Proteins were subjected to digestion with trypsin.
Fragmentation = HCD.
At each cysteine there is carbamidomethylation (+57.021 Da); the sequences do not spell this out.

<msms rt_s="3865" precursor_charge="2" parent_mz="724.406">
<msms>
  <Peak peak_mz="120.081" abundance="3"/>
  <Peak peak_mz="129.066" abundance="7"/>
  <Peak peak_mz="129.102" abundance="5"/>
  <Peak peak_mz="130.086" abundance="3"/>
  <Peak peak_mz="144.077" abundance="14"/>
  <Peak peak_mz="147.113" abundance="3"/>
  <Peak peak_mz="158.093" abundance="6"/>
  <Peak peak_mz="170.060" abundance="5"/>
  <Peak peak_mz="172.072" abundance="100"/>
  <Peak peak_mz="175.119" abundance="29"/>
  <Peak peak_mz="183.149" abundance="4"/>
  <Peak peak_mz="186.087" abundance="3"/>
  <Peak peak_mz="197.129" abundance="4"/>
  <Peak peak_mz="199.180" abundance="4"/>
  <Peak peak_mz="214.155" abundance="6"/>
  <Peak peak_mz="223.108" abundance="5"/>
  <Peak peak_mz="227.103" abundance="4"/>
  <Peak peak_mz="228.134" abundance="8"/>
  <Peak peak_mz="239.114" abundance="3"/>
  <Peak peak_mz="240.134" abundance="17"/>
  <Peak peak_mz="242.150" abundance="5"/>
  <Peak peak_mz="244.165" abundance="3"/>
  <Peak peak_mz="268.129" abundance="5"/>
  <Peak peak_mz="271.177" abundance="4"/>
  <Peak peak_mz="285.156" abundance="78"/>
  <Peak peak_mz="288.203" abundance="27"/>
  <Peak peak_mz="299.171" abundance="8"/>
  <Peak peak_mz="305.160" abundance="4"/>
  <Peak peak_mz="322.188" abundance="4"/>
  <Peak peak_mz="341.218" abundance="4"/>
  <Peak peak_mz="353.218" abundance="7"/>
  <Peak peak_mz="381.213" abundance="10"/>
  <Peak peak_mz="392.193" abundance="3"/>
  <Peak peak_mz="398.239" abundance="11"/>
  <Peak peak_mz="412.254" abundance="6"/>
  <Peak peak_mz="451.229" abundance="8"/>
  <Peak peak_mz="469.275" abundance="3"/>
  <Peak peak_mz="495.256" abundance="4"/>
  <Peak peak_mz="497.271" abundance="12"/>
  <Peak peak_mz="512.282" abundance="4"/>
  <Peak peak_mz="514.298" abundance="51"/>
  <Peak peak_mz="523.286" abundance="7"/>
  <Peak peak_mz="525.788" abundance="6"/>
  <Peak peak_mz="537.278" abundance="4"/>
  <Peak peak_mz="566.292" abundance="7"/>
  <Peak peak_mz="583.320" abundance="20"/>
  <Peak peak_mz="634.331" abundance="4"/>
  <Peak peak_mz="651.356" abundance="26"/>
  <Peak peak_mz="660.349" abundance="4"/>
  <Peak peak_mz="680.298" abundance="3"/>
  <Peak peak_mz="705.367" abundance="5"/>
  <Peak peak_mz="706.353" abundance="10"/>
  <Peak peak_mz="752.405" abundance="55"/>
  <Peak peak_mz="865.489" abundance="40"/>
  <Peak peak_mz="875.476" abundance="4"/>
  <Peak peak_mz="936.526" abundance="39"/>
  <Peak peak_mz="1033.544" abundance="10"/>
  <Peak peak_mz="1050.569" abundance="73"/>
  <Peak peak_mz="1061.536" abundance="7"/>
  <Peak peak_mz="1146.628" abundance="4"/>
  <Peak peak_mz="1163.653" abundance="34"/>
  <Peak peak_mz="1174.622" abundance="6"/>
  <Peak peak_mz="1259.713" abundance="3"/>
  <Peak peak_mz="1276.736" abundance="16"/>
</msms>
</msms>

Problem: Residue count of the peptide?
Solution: 12 residues long.

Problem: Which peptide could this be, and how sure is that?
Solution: [Carbamyl]-QLLNAITHPEIR (confidence 99%)

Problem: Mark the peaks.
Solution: 144.08 a1 | 158.09 y1-NH3 | 172.07 b1 | 175.12 y1 | 186.09 int. NA | 227.10 int. PE | 228.13 int. LN | 239.11 int. TH | 268.13 b2-NH3 | 271.18 y2-NH3 | 285.16 b2 | 288.20 y2 | 299.17 int. LNA | 341.22 int. LLN | 381.21 b3-NH3 | 398.24 b3 | 412.25 int. LLNA | 495.26 b4-NH3 | 497.27 y4-NH3 | 512.28 b4 | 514.30 y4 | 525.79 y9^2+ | 566.29 b5-NH3 | 583.32 b5 | 634.33 y5-NH3 | 651.36 y5 | 752.41 y6 | 865.49 y7 | 936.53 y8 | 1033.54 y9-NH3 | 1050.57 y9 | 1146.63 y10-NH3 | 1163.65 y10 | 1259.71 y11-NH3 | 1276.74 y11

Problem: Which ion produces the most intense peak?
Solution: The annotation at m/z 172.072 is b1, which stands for the first residue (Q), charge 1+.

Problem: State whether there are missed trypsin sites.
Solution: Count: 0.

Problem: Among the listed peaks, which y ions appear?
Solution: y1, y2, y4, y5, y6, y7, y8, y9, y10 and y11.